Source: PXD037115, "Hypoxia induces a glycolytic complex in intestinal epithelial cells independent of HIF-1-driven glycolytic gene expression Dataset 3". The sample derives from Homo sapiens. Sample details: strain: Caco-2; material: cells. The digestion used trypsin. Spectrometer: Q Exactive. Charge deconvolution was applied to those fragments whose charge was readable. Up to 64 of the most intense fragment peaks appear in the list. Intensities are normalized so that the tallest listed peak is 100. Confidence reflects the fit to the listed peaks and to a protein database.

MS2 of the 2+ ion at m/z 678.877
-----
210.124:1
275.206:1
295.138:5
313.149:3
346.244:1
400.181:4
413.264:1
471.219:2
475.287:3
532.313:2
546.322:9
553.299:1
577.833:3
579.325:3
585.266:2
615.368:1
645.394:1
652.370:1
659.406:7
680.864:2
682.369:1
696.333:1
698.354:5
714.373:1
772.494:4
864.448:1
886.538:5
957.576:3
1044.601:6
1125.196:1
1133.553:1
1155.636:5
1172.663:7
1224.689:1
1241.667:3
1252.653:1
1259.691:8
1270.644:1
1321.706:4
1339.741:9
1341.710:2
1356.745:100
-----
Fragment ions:
275.21,y2+ +KK
346.24,y3+ +A
475.29,y4+ +E
546.32,y5+ +A
659.41,y6+ +L
772.49,y7+ +L
886.54,y8+ +N
957.58,y9+ +A
1044.60,y10+ +S
1172.66,y11+ +Q
1259.69,y12+ +S
313.15,b3+ +PSQ
400.18,b4+ +S
471.22,b5+ +A
585.27,b6+ +N
698.35,b7+ +L
1155.64,y11-NH3+
577.83,y11-H2O++
1241.67,y12-H2O+
295.14,b3-H2O+
864.45,b9-H2O+
1356.75,precursor+
Suggested sequence: PSQSANLLAEAKK - 99%
Bond coverage: 11 of 12
Protein: Immunoglobulin G-binding protein A (spa, P38507)
Organism: Staphylococcus aureus
Specificity: one end was not made by the enzyme
Residues the ladder does not order: none